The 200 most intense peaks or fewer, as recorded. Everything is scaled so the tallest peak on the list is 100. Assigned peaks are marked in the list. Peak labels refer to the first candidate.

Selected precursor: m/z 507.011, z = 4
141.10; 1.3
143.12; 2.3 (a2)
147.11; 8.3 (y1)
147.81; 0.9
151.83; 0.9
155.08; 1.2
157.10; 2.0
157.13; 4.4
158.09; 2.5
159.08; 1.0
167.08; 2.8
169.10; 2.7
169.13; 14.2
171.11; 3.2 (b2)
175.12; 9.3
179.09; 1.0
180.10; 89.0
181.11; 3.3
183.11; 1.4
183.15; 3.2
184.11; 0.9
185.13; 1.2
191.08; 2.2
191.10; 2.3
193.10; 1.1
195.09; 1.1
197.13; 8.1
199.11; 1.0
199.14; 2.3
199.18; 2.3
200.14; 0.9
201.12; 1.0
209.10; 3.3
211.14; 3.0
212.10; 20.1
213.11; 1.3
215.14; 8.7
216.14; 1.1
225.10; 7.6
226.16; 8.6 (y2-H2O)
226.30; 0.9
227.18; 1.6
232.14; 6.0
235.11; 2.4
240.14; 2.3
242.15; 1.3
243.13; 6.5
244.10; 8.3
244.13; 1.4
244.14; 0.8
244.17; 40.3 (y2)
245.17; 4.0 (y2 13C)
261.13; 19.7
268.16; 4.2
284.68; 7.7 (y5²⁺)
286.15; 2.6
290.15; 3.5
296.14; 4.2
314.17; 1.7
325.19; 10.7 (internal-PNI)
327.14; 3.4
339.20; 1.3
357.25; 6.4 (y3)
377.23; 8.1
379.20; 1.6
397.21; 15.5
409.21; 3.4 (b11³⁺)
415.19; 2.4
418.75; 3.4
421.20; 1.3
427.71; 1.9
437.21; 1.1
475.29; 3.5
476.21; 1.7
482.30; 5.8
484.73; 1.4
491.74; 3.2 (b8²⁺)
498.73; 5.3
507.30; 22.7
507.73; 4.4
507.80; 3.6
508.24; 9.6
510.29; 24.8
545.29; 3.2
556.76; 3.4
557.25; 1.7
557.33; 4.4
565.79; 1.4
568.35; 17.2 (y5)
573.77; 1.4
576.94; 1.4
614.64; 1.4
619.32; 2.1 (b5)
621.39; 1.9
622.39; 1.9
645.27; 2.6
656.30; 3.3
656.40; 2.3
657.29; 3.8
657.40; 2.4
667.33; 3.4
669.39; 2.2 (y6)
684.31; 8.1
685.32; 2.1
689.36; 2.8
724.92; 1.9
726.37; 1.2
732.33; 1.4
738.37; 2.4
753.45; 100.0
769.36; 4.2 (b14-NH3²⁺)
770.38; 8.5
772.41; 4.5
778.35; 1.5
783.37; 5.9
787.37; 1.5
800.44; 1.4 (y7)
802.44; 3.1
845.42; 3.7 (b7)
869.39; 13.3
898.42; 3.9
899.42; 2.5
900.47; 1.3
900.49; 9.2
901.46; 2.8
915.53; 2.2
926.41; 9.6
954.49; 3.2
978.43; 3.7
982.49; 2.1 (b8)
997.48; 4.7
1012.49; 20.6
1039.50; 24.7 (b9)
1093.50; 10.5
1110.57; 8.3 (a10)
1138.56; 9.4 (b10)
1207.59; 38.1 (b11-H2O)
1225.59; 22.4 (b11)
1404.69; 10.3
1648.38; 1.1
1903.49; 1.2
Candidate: LGYERPEHGVSMTPNIPK
How sure: confident
Calculated monoisotopic mass: 2024.0149 Da
Intensity explained: 25%
Bond coverage: 12 of 17
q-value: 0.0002
Protein's organism: Streptomyces rimosus
Precursor neutral mass: 2024.015 Da
Order not shown by the fragments: L1-G2, Y3-R5, P6-E7, P14-N15

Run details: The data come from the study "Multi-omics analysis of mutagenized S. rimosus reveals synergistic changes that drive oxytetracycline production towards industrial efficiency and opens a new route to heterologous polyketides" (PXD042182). The sample derives from Streptomyces rimosus subsp. rimosus. The sample: material: cells. Digestion of the proteins employed trypsin. Instrument used: Q Exactive HF. Fragment peaks have been charge-reduced to 1+ wherever their charge could be determined.